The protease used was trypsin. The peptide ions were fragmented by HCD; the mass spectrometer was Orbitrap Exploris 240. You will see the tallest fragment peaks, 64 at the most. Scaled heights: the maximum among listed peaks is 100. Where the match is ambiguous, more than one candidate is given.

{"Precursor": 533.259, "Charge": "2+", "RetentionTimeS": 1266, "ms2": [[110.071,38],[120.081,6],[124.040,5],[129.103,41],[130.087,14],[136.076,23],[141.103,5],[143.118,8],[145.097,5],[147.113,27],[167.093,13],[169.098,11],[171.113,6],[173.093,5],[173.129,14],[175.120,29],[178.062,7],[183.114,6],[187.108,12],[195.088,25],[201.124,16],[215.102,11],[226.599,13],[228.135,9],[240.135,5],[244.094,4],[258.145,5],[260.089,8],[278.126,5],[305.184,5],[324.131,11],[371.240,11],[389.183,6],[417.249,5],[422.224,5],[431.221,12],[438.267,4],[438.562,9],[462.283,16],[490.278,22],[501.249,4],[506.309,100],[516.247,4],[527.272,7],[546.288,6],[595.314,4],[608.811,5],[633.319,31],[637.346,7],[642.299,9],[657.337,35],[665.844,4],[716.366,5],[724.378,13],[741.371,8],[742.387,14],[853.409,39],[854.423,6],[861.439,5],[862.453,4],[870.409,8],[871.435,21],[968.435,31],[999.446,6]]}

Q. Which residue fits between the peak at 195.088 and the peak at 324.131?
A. The distance between the peaks is 129.043, which fits the residue mass of glutamate (E), 129.043.

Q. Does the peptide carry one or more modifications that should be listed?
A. No.

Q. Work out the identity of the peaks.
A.
- 110.071: immonium H
- 120.081: immonium F
- 136.076: immonium Y
- 167.093: a2+
- 175.120: y1+
- 195.088: b2+
- 324.131: b3+
- 595.314: y5+
- 724.378: y6-H2O+
- 742.387: y6+
- 871.435: y7+

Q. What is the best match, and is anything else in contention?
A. GHEFISYGR, 95%

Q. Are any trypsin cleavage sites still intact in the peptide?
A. Zero.

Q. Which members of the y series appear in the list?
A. y1, y5, y6 and y7.